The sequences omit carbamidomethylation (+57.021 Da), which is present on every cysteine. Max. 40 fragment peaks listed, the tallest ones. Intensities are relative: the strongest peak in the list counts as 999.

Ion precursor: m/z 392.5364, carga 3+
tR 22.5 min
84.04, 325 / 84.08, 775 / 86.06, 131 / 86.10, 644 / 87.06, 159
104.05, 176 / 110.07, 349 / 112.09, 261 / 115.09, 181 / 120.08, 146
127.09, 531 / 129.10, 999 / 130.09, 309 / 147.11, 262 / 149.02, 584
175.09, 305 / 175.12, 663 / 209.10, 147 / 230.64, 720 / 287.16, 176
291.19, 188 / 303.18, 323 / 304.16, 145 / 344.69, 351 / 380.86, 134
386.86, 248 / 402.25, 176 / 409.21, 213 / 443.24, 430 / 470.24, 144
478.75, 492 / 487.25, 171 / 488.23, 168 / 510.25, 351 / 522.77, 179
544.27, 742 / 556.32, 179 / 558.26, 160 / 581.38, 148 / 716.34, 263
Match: AMRELDRER
Conf.: confident, 99%
Close rivals: -
Mods: none
Monoisotopic mass: 1174.5877 Da
Intensity explained: 48%
Organism: Homo sapiens
Measured neutral mass: 1174.587 Da
Annotation:
Imm-E-H2O: 84.04
Imm-L/I: 86.10
Imm-M: 104.05
Imm-R-NH3: 112.09
a2: 175.09
y1: 175.12
y3++: 230.64
y2: 304.16
y5++: 344.69
p-NH3+++: 386.86
y6++: 409.21
y3-NH3: 443.24
y7-NH3++: 478.75
b4: 488.23
y8-NH3++: 544.27
y4-NH3: 558.26
b6: 716.34

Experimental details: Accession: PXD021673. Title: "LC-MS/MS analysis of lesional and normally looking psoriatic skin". The sample originates from Homo sapiens. Experimental condition: material: healthy skin; clinical group: healthy volunteer. Proteins were digested with trypsin. Peptides were fragmented with HCD and the spectra were recorded on Q Exactive.